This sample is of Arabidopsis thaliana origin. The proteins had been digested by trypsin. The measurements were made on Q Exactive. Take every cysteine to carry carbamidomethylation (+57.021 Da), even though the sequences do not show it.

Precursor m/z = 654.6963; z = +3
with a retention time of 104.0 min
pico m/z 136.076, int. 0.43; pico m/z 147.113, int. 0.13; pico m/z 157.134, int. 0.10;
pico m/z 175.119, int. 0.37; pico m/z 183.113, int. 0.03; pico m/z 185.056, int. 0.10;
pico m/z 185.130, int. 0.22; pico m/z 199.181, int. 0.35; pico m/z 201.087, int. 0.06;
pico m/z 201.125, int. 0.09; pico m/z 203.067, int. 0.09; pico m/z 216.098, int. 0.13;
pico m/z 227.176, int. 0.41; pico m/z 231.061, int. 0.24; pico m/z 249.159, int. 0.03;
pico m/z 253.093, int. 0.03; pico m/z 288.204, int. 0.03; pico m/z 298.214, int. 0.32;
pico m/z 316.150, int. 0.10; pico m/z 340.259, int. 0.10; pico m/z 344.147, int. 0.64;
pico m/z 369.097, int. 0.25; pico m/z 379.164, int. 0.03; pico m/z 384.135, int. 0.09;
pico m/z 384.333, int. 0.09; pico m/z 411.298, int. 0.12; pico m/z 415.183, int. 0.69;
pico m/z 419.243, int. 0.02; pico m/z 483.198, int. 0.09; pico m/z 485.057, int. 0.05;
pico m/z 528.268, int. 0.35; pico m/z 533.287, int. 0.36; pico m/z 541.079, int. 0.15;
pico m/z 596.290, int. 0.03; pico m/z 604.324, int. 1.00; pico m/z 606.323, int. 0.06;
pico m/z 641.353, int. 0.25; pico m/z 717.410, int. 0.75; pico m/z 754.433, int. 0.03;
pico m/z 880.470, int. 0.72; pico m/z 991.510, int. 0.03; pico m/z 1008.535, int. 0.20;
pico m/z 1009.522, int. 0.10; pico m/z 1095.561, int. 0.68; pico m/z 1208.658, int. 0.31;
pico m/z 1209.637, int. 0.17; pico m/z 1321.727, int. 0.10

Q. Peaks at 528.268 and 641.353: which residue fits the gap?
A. The separation is 113.085, consistent with leucine or isoleucine (L/I) at residue mass 113.084.

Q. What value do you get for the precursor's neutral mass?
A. First m/z − 1.00728, then × 3: 1961.067 Da.

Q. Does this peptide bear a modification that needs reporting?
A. Modifications to report: none.

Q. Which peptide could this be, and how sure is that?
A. DDIAIILLSQYIANMIR
Probability: 99%

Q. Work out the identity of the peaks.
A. 175.12 y1+, 288.20 y2+, 419.24 y3+, 533.29 y4+, 604.32 y5+, 717.41 y6+, 880.47 y7+, 1008.54 y8+, 1095.56 y9+, 1208.66 y10+, 1321.73 y11+, 231.06 b2+, 344.15 b3+, 415.18 b4+, 528.27 b5+, 641.35 b6+, 754.43 b7+, 991.51 y8-NH3+, 203.07 a2+, 316.15 a3+, 157.13 int. IA-CO, 183.11 int. LS-H2O, 185.13 int. IA, 199.18 int. II-CO, 201.13 int. LS, 216.10 int. SQ, 227.18 int. II, 298.21 int. IAI, 340.26 int. IIL, 379.16 int. SQY, 411.30 int. IAII, 136.08 Imm-Y